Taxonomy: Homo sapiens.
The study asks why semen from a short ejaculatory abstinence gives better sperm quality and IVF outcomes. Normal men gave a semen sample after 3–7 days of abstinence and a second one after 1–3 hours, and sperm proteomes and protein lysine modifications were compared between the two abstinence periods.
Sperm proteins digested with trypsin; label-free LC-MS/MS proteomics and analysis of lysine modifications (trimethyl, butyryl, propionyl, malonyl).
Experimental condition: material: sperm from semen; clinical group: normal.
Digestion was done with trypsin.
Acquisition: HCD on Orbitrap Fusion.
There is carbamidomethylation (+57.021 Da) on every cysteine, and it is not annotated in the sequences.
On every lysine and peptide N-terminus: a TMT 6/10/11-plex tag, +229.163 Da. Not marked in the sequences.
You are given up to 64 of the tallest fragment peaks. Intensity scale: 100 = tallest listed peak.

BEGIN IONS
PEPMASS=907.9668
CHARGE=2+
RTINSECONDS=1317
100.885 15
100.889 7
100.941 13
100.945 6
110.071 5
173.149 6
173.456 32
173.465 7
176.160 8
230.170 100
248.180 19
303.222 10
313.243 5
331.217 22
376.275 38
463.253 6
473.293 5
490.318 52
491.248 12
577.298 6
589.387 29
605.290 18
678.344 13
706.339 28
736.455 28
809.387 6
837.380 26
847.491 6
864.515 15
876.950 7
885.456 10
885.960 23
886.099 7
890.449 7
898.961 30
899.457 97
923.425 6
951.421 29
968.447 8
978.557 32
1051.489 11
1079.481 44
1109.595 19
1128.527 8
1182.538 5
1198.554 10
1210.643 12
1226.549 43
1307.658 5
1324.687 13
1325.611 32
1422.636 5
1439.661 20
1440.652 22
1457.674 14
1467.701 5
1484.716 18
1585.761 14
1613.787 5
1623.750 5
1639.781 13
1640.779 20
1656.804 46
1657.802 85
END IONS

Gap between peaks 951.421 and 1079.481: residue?
The interval measures 128.060 and matches glutamine (Q), residue mass 128.059.

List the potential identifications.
{"TCNTMNQFVNK": "high"}

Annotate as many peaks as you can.
376.275,y1
490.318,y2
589.387,y3
736.455,y4
864.515,y5
978.557,y6
1109.595,y7
1210.643,y8
1324.687,y9
1484.716,y10
331.217,b1
491.248,b2
605.290,b3
706.339,b4
837.380,b5
951.421,b6
1079.481,b7
1226.549,b8
1325.611,b9
1439.661,b10
473.293,y2-NH3
847.491,y5-NH3
1307.658,y9-NH3
1467.701,y10-NH3
1422.636,b10-NH3
303.222,a1
463.253,a2
577.298,a3
678.344,a4
809.387,a5
923.425,a6
1051.489,a7
1198.554,a8
898.961,precursor-H2O++
899.457,precursor-NH3++
230.170,whole tag

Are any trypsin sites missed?
Zero missed sites.

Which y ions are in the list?
y1, y2, y3, y4, y5, y6, y7, y8, y9 and y10.

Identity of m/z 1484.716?
Ion y10 is the peak at m/z 1484.716: the last 10 residues (CNTMNQFVNK), charge 1+.